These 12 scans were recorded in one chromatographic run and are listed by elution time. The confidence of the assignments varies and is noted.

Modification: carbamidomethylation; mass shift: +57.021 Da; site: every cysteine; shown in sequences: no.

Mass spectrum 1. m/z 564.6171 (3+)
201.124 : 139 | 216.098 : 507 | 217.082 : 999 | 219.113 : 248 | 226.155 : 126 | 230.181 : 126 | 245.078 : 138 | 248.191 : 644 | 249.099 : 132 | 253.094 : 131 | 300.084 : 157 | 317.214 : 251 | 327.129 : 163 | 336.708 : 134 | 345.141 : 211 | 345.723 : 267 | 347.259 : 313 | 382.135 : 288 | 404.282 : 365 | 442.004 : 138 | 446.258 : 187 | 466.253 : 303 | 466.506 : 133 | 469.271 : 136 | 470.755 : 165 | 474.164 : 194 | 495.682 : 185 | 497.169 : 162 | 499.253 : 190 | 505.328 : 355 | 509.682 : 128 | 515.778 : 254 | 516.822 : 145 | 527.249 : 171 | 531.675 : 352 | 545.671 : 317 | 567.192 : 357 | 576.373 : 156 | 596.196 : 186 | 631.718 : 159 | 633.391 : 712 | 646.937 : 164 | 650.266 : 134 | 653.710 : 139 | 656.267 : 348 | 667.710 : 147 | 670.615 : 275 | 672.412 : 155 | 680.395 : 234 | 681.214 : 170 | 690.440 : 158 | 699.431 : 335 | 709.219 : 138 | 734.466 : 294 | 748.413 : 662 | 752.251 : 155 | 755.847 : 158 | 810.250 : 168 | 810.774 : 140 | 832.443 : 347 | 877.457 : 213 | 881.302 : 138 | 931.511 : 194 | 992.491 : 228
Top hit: SESQESLVTS[Phospho]PSK[Label:2H(4)]PK[Label:2H(4)] - 35% or SESQESLVTSPS[Phospho]K[Label:2H(4)]PK[Label:2H(4)] - 10%
Positional isomers that this scan does not fully resolve.
Peak identities, taking the likeliest candidate: b2 (217.082), y2-H2O (230.181), y2 (248.191), y6-H3PO4++ (317.214), y7-H3PO4 (734.466), y7 (832.443), y8 (931.511)

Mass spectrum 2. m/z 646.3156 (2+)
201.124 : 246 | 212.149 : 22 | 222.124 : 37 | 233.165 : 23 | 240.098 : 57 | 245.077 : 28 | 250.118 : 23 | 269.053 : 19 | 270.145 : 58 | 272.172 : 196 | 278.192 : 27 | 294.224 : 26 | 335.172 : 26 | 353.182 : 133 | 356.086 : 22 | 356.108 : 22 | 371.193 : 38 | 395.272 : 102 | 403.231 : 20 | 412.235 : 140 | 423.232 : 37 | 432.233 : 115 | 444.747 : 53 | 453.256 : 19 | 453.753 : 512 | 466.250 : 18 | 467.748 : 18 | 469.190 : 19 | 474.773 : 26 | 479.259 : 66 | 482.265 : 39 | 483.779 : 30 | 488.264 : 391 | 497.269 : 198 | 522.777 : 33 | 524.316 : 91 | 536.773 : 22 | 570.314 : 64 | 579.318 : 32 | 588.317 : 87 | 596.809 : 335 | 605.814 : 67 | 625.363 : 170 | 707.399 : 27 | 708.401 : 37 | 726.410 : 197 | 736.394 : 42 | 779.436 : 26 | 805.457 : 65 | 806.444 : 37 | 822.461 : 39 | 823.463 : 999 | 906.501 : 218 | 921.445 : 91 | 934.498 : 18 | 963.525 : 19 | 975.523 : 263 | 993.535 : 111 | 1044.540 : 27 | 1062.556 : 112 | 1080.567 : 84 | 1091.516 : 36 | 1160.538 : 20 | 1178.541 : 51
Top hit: ISST[Phospho]PTTETIR[Label:13C(6)] - 99%
Molecular formula: C44[13C]6H89N14O23P
Calculated monoisotopic mass: 1290.6164 Da
Intensity explained: 56%
Protein: ATPase family AAA domain-containing protein 5 (ATAD5, Q96QE3)
Stretches of unproven order: S3-T4, I10-R11
Peak identities: b2 (201.124), ST[Phospho] internal (269.053), b3-H2O (270.145), y2 (294.224), SST[Phospho] internal (356.086), b4-H3PO4 (371.193), y3 (395.272), y7-H2O++ (403.231), y7++ (412.235), y8-H3PO4++ (453.753), y9-H3PO4++ (497.269), y4 (524.316), y5 (625.363), y6-H2O (708.401), y6 (726.410), y7-H2O (805.457), y7-NH3 (806.444), y7 (823.463), y8-H3PO4 (906.501), y9-H3PO4 (993.535), y10-H3PO4 (1080.567), y9 (1091.516), y10-H2O (1160.538), y10 (1178.541)

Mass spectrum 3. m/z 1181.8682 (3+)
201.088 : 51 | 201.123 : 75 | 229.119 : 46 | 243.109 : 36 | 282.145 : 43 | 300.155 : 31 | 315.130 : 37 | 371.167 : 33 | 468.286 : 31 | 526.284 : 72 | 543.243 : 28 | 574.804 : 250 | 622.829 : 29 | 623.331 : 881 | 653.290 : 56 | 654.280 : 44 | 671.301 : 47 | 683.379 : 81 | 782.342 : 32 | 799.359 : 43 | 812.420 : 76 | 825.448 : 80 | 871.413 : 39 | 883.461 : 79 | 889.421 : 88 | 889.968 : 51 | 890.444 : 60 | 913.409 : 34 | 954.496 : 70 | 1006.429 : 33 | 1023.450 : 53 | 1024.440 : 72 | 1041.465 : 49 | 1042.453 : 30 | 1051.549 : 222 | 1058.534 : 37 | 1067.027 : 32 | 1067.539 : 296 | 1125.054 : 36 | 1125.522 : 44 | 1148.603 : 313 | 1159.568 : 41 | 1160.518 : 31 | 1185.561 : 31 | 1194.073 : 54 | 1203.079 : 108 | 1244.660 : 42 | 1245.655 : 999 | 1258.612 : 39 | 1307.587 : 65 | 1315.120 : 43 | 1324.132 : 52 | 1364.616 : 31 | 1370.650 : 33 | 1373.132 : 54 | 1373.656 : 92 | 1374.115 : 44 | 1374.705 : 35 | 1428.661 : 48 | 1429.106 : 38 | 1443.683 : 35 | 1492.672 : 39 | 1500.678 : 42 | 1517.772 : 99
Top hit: EVAENQQNQSS[Phospho]DPEEEK[Label:2H(4)]GSQPPPAAESQSSLR[Label:13C(6)] - 90% or EVAENQQNQS[Phospho]SDPEEEK[Label:2H(4)]GSQPPPAAESQSSLR[Label:13C(6)] - 5%
Positional isomers that this scan does not fully resolve.
Molecular formula: C133[13C]6H218[2H]4N43O63P
Calculated monoisotopic mass: 3542.5680 Da
Intensity explained: 84%
Protein: Band 4.1-like protein 2 (EPB41L2, O43491)
Stretches of unproven order: E1-V2, E4-N5, S10-S11, P13-E15, G18-Q20, S27-Q28, S29-R32
Peak identities, taking the likeliest candidate: AE internal (201.088), a2 (201.123), b2 (229.119), NQ internal (243.109), b3-H2O (282.145), b3 (300.155), AEN internal (315.130), NQQ internal (371.167), y4 (468.286), y10++ (526.284), b5 (543.243), y11++ (574.804), y12++ (623.331), b6-H2O (653.290), b6-NH3 (654.280), b6 (671.301), y6 (683.379), b7-NH3 (782.342), b7 (799.359), y7 (812.420), y16++ (825.448), y8 (883.461), y17++ (889.968), b8 (913.409), y9 (954.496), b9-H2O (1023.450), b9-NH3 (1024.440), b9 (1041.465), y10 (1051.549), y20-H2O++ (1058.534), y20++ (1067.539), y21++ (1125.054), y11 (1148.603), y22-H3PO4++ (1159.568), y23-H3PO4++ (1203.079), y12 (1245.655), y24-NH3++ (1307.587), y25-H3PO4++ (1324.132), y25-NH3++ (1364.616), y25++ (1373.132), y27-NH3++ (1492.672), y15 (1517.772)

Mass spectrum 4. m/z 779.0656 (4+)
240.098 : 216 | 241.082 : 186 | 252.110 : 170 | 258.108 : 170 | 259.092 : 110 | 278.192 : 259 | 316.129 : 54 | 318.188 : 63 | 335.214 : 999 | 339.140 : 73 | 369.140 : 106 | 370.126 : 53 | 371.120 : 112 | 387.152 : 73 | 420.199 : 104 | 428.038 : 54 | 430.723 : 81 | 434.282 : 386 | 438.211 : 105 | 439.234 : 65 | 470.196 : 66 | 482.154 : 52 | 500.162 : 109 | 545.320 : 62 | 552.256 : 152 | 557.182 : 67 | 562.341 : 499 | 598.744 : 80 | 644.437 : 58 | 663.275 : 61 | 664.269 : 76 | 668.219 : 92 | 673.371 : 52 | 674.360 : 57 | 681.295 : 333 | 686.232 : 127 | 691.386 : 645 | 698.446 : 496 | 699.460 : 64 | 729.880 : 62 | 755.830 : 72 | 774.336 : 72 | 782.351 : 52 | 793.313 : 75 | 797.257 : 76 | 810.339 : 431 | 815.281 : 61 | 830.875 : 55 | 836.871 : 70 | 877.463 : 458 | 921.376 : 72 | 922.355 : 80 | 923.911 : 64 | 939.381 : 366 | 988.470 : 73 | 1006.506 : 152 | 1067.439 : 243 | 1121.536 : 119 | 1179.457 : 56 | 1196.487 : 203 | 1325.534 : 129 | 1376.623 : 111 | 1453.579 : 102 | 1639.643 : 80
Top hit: NHSVNEEEQEEQGEGS[Phospho]EDEWEQVGPR[Label:13C(6)] - 99%
Molecular formula: C116[13C]6H180N37O57P
Calculated monoisotopic mass: 3112.2263 Da
Intensity explained: 80%
Protein: Ubiquitin carboxyl-terminal hydrolase 10 (USP10, Q14694)
Stretches of unproven order: N1-H2, G13-E14, G15-E17, P25-R26
Peak identities: EQ-H2O internal (240.098), EE-H2O internal (241.082), b2 (252.110), EQ internal (258.108), EE internal (259.092), y2 (278.192), EW internal (316.129), y3-NH3 (318.188), y3 (335.214), b3 (339.140), EEQ-H2O internal (369.140), EEQ internal (387.152), b4-H2O (420.199), y7-NH3++ (430.723), y4 (434.282), b4 (438.211), y7++ (439.234), b8++ (470.196), y5-NH3 (545.320), b5 (552.256), y5 (562.341), b10++ (598.744), b11++ (663.275), b6-NH3 (664.269), y6-H2O (673.371), y6-NH3 (674.360), b6 (681.295), y6 (691.386), b7-NH3 (793.313), b7 (810.339), y7 (877.463), b8-H2O (921.376), b8-NH3 (922.355), b8 (939.381), y8 (1006.506), b9 (1067.439), y9 (1121.536), b10-NH3 (1179.457), b10 (1196.487), b11 (1325.534), y12-H3PO4 (1376.623), b12 (1453.579), b14 (1639.643)

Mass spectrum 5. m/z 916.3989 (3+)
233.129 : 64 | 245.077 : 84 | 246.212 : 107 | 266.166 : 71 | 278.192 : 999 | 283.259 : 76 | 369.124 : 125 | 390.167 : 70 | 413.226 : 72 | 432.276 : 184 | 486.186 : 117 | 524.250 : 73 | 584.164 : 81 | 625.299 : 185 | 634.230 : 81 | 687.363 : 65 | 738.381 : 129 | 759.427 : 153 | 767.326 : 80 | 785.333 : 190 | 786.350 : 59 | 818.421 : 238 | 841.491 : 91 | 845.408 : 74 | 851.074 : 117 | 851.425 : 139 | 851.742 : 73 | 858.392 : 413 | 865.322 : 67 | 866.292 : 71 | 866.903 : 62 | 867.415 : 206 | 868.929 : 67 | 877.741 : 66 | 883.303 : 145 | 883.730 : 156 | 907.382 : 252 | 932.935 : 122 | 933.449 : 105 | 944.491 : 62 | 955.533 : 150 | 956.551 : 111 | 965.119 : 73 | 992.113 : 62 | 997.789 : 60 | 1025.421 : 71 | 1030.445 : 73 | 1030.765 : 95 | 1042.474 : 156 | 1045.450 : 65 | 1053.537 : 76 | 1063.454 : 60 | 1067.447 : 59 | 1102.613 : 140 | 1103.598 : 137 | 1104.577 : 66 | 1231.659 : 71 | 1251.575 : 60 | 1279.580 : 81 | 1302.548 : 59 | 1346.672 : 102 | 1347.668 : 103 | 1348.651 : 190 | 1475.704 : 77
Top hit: K[Label:2H(4)]LS[Phospho]S[Phospho]SSEPYEEDEFNDDQSIK[Label:2H(4)]K[Label:2H(4)] - 25% or K[Label:2H(4)]LSS[Phospho]S[Phospho]SEPYEEDEFNDDQSIK[Label:2H(4)]K[Label:2H(4)] - 20% or K[Label:2H(4)]LS[Phospho]SS[Phospho]SEPYEEDEFNDDQSIK[Label:2H(4)]K[Label:2H(4)] - 20% or K[Label:2H(4)]LSS[Phospho]SS[Phospho]EPYEEDEFNDDQSIK[Label:2H(4)]K[Label:2H(4)] - 10%
Positional isomers that this scan does not fully resolve.
Peak identities, taking the likeliest candidate: b2 (246.212), y2 (283.259), b6-NH3++ (369.124), EPY internal (390.167), b7-H3PO4 (785.333), y7 (841.491), b7-NH3 (866.292), b7 (883.303), prec-H3PO4+++ (883.730), y15++ (932.935), y8 (955.533), b9-H3PO4 (1045.450), y9 (1102.613), y10 (1231.659), y11 (1346.672), y11 13C (1347.668), y12 (1475.704)

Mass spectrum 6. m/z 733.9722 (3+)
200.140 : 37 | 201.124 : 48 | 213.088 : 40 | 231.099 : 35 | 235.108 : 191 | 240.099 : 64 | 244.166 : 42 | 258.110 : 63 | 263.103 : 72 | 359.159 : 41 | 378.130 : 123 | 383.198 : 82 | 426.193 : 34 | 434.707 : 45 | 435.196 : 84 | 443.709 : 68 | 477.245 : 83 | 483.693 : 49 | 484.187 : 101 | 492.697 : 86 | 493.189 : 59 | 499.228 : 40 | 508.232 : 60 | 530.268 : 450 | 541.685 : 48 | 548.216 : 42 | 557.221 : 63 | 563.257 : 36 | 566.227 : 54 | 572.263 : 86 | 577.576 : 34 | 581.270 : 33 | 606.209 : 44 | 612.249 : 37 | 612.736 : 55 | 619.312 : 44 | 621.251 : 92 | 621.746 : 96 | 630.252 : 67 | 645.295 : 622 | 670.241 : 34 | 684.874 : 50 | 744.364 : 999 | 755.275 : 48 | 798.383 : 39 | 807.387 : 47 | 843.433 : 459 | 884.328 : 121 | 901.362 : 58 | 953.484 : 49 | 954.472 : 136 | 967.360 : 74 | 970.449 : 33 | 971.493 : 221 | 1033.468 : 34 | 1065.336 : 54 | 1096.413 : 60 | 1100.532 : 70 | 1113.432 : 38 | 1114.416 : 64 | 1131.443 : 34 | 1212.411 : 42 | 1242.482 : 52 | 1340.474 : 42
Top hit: QTR[Label:13C(6)]SS[Phospho]GS[Phospho]ETEQVVDFSDR[Label:13C(6)] - 25% or QTR[Label:13C(6)]S[Phospho]SGS[Phospho]ETEQVVDFSDR[Label:13C(6)] - 25% or QTR[Label:13C(6)]S[Phospho]S[Phospho]GSETEQVVDFSDR[Label:13C(6)] - 15% or QT[Phospho]R[Label:13C(6)]SSGS[Phospho]ETEQVVDFSDR[Label:13C(6)] - 5%
Positional isomers that this scan does not fully resolve.
Peak identities, taking the likeliest candidate: b2-NH3 (213.088), ET internal (231.099), FS internal (235.108), EQ-H2O internal (240.099), EQ internal (258.110), DF internal (263.103), TEQ internal (359.159), y3 (383.198), y8-H2O++ (477.245), y4 (530.268), b9-H2O++ (541.685), b10-H3PO4++ (566.227), b10-H2O++ (606.209), b11-H3PO4++ (630.252), y5 (645.295), b11-H2O++ (670.241), y6 (744.364), y7 (843.433), y8-H2O (953.484), y8-NH3 (954.472), y8 (971.493), y9 (1100.532), b10-H3PO4 (1131.443)

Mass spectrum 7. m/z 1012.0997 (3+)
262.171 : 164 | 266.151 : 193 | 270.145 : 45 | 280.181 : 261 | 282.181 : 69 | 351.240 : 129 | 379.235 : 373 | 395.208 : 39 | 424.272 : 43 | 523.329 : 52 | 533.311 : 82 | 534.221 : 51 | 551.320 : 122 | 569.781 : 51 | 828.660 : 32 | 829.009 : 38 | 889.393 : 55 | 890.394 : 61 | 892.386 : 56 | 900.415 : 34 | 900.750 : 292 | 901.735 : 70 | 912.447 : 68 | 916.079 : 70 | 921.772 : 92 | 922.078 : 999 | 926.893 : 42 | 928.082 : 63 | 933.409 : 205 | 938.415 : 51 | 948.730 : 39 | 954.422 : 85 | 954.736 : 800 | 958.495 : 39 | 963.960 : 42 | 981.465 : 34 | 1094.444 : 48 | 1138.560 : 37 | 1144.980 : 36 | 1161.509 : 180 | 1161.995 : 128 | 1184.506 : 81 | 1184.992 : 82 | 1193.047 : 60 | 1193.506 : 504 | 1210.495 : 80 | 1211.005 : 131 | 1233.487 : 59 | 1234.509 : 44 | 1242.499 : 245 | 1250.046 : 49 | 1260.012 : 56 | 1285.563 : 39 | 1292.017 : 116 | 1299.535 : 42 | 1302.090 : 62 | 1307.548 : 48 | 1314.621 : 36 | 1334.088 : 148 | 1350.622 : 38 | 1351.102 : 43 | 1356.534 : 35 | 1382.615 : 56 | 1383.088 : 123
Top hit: TAPPALPTGYDS[Phospho]EEEEESR[Label:13C(6)]PM[Oxidation]SYDEK[Label:2H(4)] - 90%
Molecular formula: C118[13C]6H183[2H]4N30O54PS
Calculated monoisotopic mass: 3033.2720 Da
Intensity explained: 54%
Protein: Bromodomain-containing protein 2 (BRD2, P25440)
Stretches of unproven order: T1-A2, P4-L6, P7-S12, S18-R19, P20-Y23, E25-K26
Peak identities: y2-H2O (262.171), APP internal (266.151), b3 (270.145), y2 (280.181), PAL internal (282.181), PPAL internal (379.235), y3 (395.208), a6 (523.329), b6-H2O (533.311), PTGYD internal (534.221), b6 (551.320), y9++ (569.781), y7 (889.393), y7 13C (890.394), y14++ (892.386), y15-H3PO4++ (926.893), y24+++ (954.736), y18-H3PO4++ (1094.444), y9 (1138.560), y19-H3PO4++ (1144.980), y20-H3PO4++ (1193.506), y20-CH4SO++ (1210.495), y20-CH4SO++ 13C (1211.005), y20-H2O++ (1233.487), y20++ (1242.499), y21-H3PO4++ (1250.046), y22-H3PO4++ (1285.563), y23-H3PO4++ (1334.088), y24-H3PO4++ (1382.615), y23++ (1383.088)

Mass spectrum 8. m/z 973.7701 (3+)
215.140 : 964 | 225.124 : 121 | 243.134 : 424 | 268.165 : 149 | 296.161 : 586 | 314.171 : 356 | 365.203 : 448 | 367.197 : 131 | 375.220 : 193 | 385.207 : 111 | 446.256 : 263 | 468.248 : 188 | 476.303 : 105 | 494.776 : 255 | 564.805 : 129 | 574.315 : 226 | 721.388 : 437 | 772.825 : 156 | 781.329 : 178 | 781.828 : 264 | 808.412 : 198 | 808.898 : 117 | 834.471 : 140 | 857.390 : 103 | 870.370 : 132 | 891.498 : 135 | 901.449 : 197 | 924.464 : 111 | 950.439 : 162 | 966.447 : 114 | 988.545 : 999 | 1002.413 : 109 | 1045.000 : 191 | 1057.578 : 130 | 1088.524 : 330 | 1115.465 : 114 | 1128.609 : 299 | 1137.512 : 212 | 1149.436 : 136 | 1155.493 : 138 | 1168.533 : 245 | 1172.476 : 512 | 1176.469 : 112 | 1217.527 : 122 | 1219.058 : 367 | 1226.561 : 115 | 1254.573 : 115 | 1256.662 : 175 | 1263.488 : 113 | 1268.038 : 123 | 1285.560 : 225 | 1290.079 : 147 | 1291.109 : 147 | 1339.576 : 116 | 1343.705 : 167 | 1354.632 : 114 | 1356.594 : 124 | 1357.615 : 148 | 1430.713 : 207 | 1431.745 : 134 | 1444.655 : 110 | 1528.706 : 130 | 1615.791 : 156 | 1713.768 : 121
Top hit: EIAATCSGTEWGQSSGAAS[Phospho]PGLFQAGHR[Label:13C(6)] - 99%
Molecular formula: C113[13C]6H182N37O45PS
Calculated monoisotopic mass: 2918.2750 Da
Intensity explained: 73%
Protein: Protein numb homolog (NUMB, P49757)
Stretches of unproven order: E1-I2, S7-E10, G12-Q13, G16-A17, A18-S19, G26-R28
Peak identities: a2 (215.140), b2-H2O (225.124), b2 (243.134), PGL internal (268.165), b3-H2O (296.161), b3 (314.171), b4-H2O (367.197), y3 (375.220), b4 (385.207), y4 (446.256), b5-H2O (468.248), y9++ (494.776), y11-H3PO4++ (564.805), y5 (574.315), y6 (721.388), y17-H3PO4++ (808.412), y7 (834.471), y17++ (857.390), y8 (891.498), y18-H3PO4++ (901.449), y18++ (950.439), y9 (988.545), b10-H2O (1002.413), y21-H3PO4++ (1045.000), y10-H3PO4 (1057.578), y22-H3PO4++ (1088.524), y11-H3PO4 (1128.609), y22++ (1137.512), y23-H3PO4++ (1168.533), y23++ (1217.527), y24-H3PO4++ (1219.058), y11 (1226.561), y25-H3PO4++ (1254.573), y13-H3PO4 (1256.662), y24++ (1268.038), y26-H3PO4++ (1290.079), y14-H3PO4 (1343.705), y13 (1354.632), y15-H3PO4 (1430.713), y15 (1528.706), y17-H3PO4 (1615.791), y17 (1713.768)

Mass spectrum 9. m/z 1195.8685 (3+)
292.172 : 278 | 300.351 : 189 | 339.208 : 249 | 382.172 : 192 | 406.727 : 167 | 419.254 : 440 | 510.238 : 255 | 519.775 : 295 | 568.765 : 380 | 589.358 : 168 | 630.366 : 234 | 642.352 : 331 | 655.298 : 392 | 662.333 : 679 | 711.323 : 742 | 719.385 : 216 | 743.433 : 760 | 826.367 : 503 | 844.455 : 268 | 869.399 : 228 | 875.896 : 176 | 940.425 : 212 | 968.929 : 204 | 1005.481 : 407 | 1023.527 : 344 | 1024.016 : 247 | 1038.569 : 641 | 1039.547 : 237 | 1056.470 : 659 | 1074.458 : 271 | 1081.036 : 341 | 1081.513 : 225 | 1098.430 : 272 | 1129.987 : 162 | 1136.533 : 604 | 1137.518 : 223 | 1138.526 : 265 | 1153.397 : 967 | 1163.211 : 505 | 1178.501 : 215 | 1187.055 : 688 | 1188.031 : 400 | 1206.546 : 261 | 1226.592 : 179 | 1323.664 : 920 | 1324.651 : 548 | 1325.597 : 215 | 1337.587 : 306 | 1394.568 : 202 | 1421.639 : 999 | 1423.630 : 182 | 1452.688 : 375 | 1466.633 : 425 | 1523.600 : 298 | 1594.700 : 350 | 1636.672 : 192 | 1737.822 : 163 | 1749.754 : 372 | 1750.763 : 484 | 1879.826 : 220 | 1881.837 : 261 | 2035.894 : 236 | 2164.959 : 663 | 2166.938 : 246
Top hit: R[Label:13C(6)]EPLQMEDSNMEQGVEGVEPGMPES[Phospho]PGHLTGR[Label:13C(6)] - 99%
Molecular formula: C131[13C]12H230N43O56PS3
Calculated monoisotopic mass: 3584.5774 Da
Intensity explained: 53%
Protein: Bromo adjacent homology domain-containing 1 protein (BAHD1, Q8TBE0)
Stretches of unproven order: R1-E2, P3-Q5, M6-D8, S9-N10, P20-M22, P23-S25, P26-G27, H28-L29, T30-R32
Peak identities: b2 (292.172), y3 (339.208), y8-H3PO4++ (406.727), y10-H3PO4++ (519.775), y10++ (568.765), y5 (589.358), b5 (630.366), y13-H3PO4++ (662.333), y13++ (711.323), y7 (743.433), b14++ (826.367), b15++ (875.896), b16++ (940.425), b17++ (968.929), b8 (1005.481), b19-NH3++ (1074.458), y10 (1136.533), prec-H3PO4+++ (1163.211), b10 (1206.546), y12-H3PO4 (1226.592), y13-H3PO4 (1323.664), b11 (1337.587), y13 (1421.639), y14-H3PO4 (1452.688), b12 (1466.633), b13 (1594.700), y17-H3PO4 (1737.822), b15 (1750.763), b16 (1879.826), b18 (2035.894), b19 (2164.959)

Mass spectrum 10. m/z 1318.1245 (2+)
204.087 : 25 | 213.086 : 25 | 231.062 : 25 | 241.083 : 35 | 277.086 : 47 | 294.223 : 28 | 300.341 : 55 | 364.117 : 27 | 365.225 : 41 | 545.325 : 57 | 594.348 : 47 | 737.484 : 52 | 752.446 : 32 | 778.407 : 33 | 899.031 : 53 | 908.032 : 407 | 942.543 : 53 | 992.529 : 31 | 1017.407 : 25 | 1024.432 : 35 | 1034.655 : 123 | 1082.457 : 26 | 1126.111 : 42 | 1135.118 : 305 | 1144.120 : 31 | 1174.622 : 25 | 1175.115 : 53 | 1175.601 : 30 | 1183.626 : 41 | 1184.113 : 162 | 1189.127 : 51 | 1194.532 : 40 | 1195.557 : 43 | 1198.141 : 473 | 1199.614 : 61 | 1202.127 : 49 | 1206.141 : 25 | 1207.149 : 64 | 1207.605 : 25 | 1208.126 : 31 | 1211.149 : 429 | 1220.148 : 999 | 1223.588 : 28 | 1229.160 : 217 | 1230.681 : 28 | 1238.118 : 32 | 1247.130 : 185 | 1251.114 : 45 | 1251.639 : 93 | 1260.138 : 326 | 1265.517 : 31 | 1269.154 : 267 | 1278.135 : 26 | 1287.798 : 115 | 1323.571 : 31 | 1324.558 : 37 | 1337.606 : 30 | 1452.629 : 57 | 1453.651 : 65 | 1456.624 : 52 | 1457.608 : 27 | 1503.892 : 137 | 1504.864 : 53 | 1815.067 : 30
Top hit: TS[Phospho]PCQS[Phospho]PTISEGPVPSLPIR[Label:13C(6)]PSR[Label:13C(6)] - 75% or T[Phospho]SPCQS[Phospho]PTISEGPVPSLPIR[Label:13C(6)]PSR[Label:13C(6)] - 10%
Positional isomers that this scan does not fully resolve.
Peak identities, taking the likeliest candidate: y3 (365.225), y6 (737.484), y14++ (752.446), y17-H2O++ (899.031), y17++ (908.032), y18-H3PO4++ (942.543), y9 (1034.655), y21-H3PO4++ (1135.118), y21-NH3++ (1175.601), y21++ (1184.113), y12 (1287.798), y17 (1815.067)

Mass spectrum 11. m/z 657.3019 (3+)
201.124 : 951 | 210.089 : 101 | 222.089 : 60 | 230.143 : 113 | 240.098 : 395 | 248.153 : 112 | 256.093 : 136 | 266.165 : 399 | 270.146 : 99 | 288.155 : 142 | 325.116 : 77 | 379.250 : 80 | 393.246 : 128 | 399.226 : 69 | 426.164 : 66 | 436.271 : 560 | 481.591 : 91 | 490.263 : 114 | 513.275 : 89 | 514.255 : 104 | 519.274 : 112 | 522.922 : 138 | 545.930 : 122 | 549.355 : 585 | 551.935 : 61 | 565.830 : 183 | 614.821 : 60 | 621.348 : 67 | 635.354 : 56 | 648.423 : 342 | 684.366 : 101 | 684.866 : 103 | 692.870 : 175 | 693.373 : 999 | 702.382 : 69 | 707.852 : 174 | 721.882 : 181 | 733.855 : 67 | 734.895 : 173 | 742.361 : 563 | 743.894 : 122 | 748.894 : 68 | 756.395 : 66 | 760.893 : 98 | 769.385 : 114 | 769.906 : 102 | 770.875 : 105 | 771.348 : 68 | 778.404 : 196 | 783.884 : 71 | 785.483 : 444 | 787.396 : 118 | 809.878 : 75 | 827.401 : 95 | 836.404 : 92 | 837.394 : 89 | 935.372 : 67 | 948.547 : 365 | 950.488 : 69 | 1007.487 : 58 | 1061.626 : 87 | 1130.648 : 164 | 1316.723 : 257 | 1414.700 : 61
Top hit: SLSTS[Phospho]GES[Phospho]LYHVLGLDK[Label:2H(4)] - 75% or SLS[Phospho]TSGES[Phospho]LYHVLGLDK[Label:2H(4)] - 15% or SLST[Phospho]SGES[Phospho]LYHVLGLDK[Label:2H(4)] - 10%
Positional isomers that this scan does not fully resolve.
Protein: DnaJ homolog subfamily C member 5 (DNAJC5, Q9H3Z4)
Peak identities, taking the likeliest candidate: b2 (201.124), y2-H2O (248.153), y2 (266.165), b3-H2O (270.146), b3 (288.155), y3 (379.250), y7++ (393.246), LGLD internal (399.226), y4 (436.271), y5 (549.355), y10-H3PO4++ (565.830), y10++ (614.821), y6 (648.423), y12++ (707.852), y13-H3PO4++ (742.361), y7 (785.483), y15-H3PO4++ (836.404), y8 (948.547), y9 (1061.626), y10-H3PO4 (1130.648), y12-H3PO4 (1316.723), y12 (1414.700)

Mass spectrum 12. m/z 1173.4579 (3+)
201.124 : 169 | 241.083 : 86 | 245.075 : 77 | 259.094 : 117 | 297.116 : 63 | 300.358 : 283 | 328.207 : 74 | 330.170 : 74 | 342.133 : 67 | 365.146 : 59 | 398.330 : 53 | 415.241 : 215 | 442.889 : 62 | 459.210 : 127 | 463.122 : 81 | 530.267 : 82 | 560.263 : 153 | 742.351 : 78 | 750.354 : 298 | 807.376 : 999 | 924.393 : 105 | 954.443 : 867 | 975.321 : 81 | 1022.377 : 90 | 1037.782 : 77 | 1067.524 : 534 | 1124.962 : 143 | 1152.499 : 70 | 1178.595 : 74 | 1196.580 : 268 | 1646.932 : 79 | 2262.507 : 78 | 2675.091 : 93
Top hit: SIEETPS[Phospho]S[Phospho]EPMEEEEDDDLELFGGYDSFR[Label:13C(6)] - 80% or SIEET[Phospho]PSS[Phospho]EPMEEEEDDDLELFGGYDSFR[Label:13C(6)] - 5%
Positional isomers that this scan does not fully resolve.
Protein: Lethal(3)malignant brain tumor-like protein 2 (L3MBTL2, Q969R5)
Peak identities, taking the likeliest candidate: b2 (201.124), EE-H2O internal (241.083), ED internal (245.075), EE internal (259.094), y2 (328.207), b3 (330.170), y3 (415.241), b4 (459.210), y4 (530.267), b5 (560.263), y6 (750.354), y7 (807.376), y8 (954.443), b9-H3PO4 (1022.377), y9 (1067.524), y10 (1196.580)

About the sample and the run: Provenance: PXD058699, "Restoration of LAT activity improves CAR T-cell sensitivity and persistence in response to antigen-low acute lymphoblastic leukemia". The sample is from Homo sapiens. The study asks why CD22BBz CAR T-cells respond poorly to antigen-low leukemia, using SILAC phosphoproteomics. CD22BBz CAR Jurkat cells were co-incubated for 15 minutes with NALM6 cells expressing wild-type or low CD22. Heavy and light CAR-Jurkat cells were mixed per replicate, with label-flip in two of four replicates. Sample details: strain: Jurkat (CD22BBz CAR clone) co-incubated with NALM6; material: cells; time: 15 min co-incubation; extract: phosphopeptides (TiO2 and Fe-NTA enrichment); fraction: high pH fraction 6. Digestion of the proteins employed trypsin. Measured on Q Exactive HF-X (HCD).